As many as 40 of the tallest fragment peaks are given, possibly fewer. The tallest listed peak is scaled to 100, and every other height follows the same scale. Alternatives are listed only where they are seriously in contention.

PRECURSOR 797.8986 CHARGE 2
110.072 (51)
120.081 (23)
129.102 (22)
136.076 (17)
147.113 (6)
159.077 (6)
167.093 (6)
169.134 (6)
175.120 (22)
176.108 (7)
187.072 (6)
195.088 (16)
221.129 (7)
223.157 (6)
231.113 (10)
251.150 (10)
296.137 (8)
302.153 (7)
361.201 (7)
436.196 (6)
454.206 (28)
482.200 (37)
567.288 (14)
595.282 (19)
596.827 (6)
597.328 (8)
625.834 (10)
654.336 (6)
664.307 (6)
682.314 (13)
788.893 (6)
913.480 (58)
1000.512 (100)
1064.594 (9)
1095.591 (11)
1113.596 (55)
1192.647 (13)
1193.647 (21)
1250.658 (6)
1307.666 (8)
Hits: {"DATGHLSPYTYTLR": "confident, 99%"}
Modified residues: none; Formula: C71H107N19O23; Monoisotopic mass: 1593.7787 Da; Backbone bonds with an ion: 7 of 13; Neutral mass: 1593.783 Da; Stretches of unproven order: D1-A2, P8-L13
Identified fragments:
110.072 (51) "imm(H)"
120.081 (23) "?"
129.102 (22) "?"
136.076 (17) "imm(Y)"
147.113 (6) "?"
159.077 (6) "a2"
167.093 (6) "int(GH-CO)"
169.134 (6) "?"
175.120 (22) "y1"
176.108 (7) "?"
187.072 (6) "b2"
195.088 (16) "int(GH)"
221.129 (7) "?"
223.157 (6) "int(HL-CO)"
231.113 (10) "?"
251.150 (10) "int(HL)"
296.137 (8) "int(TGH)"
302.153 (7) "?"
361.201 (7) "?"
436.196 (6) "?"
454.206 (28) "a5"
482.200 (37) "b5"
567.288 (14) "a6"
595.282 (19) "b6"
596.827 (6) "?"
597.328 (8) "?"
625.834 (10) "y10^2"
654.336 (6) "y11^2"
664.307 (6) "b7-H2O"
682.314 (13) "b7"
788.893 (6) "p-H2O^2"
913.480 (58) "y7"
1000.512 (100) "y8"
1064.594 (9) "?"
1095.591 (11) "y9-H2O"
1113.596 (55) "y9"
1192.647 (13) "?"
1193.647 (21) "?"
1250.658 (6) "y10"
1307.666 (8) "y11"

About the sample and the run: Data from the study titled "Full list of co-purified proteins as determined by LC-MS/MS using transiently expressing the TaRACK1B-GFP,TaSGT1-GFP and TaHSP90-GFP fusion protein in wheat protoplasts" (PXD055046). Organism of origin: Triticum aestivum. Conditions of this sample: material: protoplasts; genotype: transient expression of TaSGT1-GFP; treatment: bait TaSGT1-GFP; time: 16 h after transfection; extract: immunoprecipitation eluate. Digestion: trypsin. Acquired with HCD fragmentation.